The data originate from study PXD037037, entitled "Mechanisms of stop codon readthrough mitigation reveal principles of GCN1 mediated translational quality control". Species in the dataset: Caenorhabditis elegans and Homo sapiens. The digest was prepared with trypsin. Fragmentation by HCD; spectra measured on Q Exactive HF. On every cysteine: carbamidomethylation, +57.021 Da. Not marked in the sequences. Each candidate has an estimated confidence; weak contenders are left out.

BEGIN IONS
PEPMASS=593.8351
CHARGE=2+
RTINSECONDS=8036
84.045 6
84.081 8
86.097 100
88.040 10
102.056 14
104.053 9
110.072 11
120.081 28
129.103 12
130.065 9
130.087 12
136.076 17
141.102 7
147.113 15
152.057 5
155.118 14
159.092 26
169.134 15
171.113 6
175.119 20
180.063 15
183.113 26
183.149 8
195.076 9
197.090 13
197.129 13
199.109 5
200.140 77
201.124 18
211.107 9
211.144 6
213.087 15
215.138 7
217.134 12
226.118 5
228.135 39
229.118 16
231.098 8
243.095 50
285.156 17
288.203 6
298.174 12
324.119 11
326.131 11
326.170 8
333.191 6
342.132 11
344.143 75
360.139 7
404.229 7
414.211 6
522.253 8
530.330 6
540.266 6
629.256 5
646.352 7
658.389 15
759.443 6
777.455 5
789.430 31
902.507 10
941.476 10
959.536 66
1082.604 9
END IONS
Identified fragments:
m/z 175.119: y1
m/z 288.203: y2
m/z 530.330: y4
m/z 658.389: y5
m/z 789.430: y6
m/z 902.507: y7
m/z 959.536: y8
m/z 228.135: b2
m/z 285.156: b3
m/z 211.107: b2-NH3
m/z 200.140: a2
m/z 84.045: E-H2O immonium
m/z 86.097: L/I immonium
m/z 102.056: E immonium
m/z 104.053: M immonium
Candidate sequences:
  NLGLMQEIIR (prob. 99%)
Modifications: none
Precursor mass error: +1.4 ppm
Matched intensity: 40%
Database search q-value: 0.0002
Protein match: Protein SDA1 homolog (pro-3, Q9NEU2)
Protein positions: 46-55
Organism: Caenorhabditis elegans